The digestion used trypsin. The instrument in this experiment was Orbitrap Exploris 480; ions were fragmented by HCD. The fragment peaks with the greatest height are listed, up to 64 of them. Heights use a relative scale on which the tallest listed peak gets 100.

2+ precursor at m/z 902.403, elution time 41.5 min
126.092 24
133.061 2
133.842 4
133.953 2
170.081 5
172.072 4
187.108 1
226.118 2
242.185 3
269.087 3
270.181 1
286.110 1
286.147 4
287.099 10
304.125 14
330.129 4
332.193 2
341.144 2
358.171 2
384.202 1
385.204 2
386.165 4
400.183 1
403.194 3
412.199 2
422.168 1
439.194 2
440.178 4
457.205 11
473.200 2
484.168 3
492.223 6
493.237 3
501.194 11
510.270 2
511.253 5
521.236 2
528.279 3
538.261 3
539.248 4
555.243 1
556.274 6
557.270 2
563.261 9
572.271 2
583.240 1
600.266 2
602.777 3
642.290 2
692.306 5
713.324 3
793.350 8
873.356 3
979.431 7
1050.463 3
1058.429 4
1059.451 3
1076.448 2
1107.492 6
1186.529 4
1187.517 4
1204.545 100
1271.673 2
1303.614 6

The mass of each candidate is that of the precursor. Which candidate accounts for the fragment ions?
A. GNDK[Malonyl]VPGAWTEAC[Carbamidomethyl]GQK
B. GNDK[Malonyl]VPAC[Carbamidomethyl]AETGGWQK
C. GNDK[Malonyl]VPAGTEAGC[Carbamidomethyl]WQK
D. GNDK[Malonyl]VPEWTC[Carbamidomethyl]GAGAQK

Choice A, GNDK[Malonyl]VPGAWTEAC[Carbamidomethyl]GQK.

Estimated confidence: 99%
Fragment matches: 1204.545 -> y11+, 501.194 -> b4+, 287.099 -> b3+, 563.261 -> y5+, 793.350 -> y7+, 979.431 -> y8+, 492.223 -> y4+, 1303.614 -> y12+, 1107.492 -> y10+, 692.306 -> y6+, 172.072 -> b2+, 1187.517 -> y11-NH3+, 1186.529 -> y11-H2O+, 330.129 -> internal DK[Malonyl], 602.777 -> y11++, 269.087 -> b3-H2O+, 484.168 -> b4-NH3+, 1050.463 -> y9+, 572.271 -> a5+, 600.266 -> b5+, 642.290 -> internal PGAWTE, 473.200 -> a4+, 226.118 -> internal PGA, 412.199 -> internal PGAW, 332.193 -> y3+, 583.240 -> b5-NH3+